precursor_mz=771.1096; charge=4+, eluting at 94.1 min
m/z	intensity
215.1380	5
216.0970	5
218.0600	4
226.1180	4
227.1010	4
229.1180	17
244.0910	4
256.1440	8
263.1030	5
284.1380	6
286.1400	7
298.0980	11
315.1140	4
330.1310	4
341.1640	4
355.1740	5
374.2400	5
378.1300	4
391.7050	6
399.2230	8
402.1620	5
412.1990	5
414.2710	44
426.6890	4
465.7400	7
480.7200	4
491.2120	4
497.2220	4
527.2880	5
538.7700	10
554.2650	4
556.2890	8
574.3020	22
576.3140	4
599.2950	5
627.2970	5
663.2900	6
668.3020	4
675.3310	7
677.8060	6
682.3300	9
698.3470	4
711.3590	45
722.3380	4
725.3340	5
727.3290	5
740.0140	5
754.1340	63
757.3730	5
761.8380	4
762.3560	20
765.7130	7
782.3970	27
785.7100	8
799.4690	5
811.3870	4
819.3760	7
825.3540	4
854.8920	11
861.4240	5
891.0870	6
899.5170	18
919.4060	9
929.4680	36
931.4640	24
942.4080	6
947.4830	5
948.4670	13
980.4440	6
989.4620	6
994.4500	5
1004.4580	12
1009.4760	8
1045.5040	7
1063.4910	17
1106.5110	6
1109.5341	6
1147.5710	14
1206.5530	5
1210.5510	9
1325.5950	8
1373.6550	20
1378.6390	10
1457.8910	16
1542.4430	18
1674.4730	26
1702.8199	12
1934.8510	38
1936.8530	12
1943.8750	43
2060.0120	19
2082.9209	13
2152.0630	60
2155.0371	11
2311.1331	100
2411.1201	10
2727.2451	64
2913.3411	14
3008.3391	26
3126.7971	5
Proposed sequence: APWGC(cam)VGHGALYHSQSPEAFFAHC(cam)PGIK - 0.99
Modifications: carbamidomethylation on C5 and carbamidomethylation on C24 | Molecular formula: C140H197N39O37S2 | Calculated mass: 3080.4174 Da | Matched intensity: 31% | Stretches of unproven order: A1-P2, C5-V6, G7-A10, Y12-S16, P17-E18, P25-K28
Interpreted peaks:
m/z 315.1140: int C(cam)PG
m/z 355.1740: b3
m/z 391.7050: y7++
m/z 412.1990: b4
m/z 414.2710: y4
m/z 497.2220: b10++
m/z 538.7700: y9++
m/z 574.3020: y5
m/z 711.3590: y6
m/z 722.3380: y13-NH3++
m/z 782.3970: y7
m/z 854.8920: b16++
m/z 929.4680: y8
m/z 994.4500: b19-H2O++
m/z 1106.5110: b11
m/z 1147.5710: y10
m/z 1325.5950: b24-H2O++
m/z 1373.6550: y12
m/z 1934.8510: b18
m/z 2411.1201: y22
m/z 2727.2451: y25
m/z 2913.3411: y26

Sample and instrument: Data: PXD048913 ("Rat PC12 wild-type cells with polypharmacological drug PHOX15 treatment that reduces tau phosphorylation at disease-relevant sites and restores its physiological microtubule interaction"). Sampled organism(s): Rattus norvegicus. Proteolytic enzyme: trypsin. The instrument was Q Exactive.